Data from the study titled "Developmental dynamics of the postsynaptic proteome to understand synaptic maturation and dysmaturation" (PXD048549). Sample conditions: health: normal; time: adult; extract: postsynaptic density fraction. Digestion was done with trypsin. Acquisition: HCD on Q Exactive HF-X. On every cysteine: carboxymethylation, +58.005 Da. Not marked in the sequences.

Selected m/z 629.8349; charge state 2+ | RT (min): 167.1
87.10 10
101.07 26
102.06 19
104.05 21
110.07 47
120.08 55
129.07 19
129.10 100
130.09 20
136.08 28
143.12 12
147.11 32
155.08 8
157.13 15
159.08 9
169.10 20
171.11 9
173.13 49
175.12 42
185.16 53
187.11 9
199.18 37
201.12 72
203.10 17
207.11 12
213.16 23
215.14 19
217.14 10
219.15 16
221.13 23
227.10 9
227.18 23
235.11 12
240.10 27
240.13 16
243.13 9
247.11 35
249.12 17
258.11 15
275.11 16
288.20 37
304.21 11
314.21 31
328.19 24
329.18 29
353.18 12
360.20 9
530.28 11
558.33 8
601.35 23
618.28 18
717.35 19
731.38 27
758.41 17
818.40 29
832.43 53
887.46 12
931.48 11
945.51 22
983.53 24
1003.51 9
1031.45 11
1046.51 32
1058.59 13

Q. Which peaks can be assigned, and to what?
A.
immonium Q	101.07
immonium E	102.06
y1	175.12
a2	185.16
b2	213.16
b3	328.19
y3	360.20
y5	618.28
y6	717.35
y7	818.40
y8	931.48
y9	1046.51

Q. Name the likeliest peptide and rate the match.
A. LVDLTVEEGQR
Chance of being right: 0.99

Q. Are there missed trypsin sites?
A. Count: 0.

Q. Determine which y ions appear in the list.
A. y1, y3, y5, y6, y7, y8 and y9.